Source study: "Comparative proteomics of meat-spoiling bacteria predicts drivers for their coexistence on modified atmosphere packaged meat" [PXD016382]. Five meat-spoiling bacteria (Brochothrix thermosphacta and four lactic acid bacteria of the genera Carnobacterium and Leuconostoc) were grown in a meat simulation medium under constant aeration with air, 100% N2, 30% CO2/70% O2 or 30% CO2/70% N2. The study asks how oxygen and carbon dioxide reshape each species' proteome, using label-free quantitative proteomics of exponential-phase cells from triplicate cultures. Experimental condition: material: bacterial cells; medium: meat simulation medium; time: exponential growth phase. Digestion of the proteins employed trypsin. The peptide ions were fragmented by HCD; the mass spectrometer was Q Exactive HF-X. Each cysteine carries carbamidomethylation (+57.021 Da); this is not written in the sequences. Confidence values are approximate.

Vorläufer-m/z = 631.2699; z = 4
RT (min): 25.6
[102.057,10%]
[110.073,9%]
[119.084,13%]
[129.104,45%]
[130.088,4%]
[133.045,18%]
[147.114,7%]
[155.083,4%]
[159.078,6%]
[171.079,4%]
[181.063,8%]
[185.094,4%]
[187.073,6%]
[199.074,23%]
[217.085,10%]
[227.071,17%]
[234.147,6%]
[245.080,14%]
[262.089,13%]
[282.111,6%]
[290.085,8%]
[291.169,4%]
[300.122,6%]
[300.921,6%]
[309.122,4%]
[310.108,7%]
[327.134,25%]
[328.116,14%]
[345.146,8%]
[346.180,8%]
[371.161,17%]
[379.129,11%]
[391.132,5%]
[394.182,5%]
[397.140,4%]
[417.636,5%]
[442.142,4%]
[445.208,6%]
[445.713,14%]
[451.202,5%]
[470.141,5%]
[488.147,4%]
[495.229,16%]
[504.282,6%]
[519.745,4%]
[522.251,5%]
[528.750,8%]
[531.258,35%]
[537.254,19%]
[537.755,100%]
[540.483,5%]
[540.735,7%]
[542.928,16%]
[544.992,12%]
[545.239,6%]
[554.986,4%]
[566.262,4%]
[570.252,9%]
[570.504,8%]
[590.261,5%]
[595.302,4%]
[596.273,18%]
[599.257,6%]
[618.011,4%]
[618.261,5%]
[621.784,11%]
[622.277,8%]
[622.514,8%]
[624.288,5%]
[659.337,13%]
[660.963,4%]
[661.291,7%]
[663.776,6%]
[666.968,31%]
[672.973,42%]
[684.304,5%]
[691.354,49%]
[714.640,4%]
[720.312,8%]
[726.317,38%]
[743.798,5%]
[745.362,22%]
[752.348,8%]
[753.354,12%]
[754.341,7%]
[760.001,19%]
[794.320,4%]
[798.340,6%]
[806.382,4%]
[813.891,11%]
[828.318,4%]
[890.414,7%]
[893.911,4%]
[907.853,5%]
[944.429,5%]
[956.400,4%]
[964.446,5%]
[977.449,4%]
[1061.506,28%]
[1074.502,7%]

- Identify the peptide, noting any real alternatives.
  1. EDTCETCHGN(deam)GAKPGTDPVTCSK | secure, 98%

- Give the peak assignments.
  102.057 (a1), 110.073 (Imm-H), 129.104 (y1-18), 130.088 (y1-17), 133.045 (Imm-C(cam)), 147.114 (y1), 217.085 (a2), 227.071 (b2-18), 234.147 (y2), 245.080 (b2), 328.116 (b3-18), 346.180 (y6(2+)), 371.161 (internal PGTD), 391.132 (internal TCE), 394.182 (y3), 445.208 (y8-18(2+)), 445.713 (y8-17(2+)), 488.147 (b4-18), 495.229 (y4), 522.251 (y10-18(2+)), 531.258 (y10(2+)), 542.928 (y16(3+)), 544.992 (y20(4+)), 545.239 (y20(4+) iso1), 570.252 (y21(4+)), 570.504 (y21(4+) iso1), 595.302 (y11(2+)), 596.273 (y17(3+)), 659.337 (y13(2+)), 672.973 (y19(3+)), 691.354 (y6), 726.317 (y20(3+)), 745.362 (y15(2+)), 760.001 (y21(3+)), 798.340 (y22(3+)), 806.382 (y7), 813.891 (y16(2+)), 890.414 (y8-17), 893.911 (y17(2+)), 907.853 (b17-17(2+)), 944.429 (y18(2+)), 964.446 (y9), 1061.506 (y10)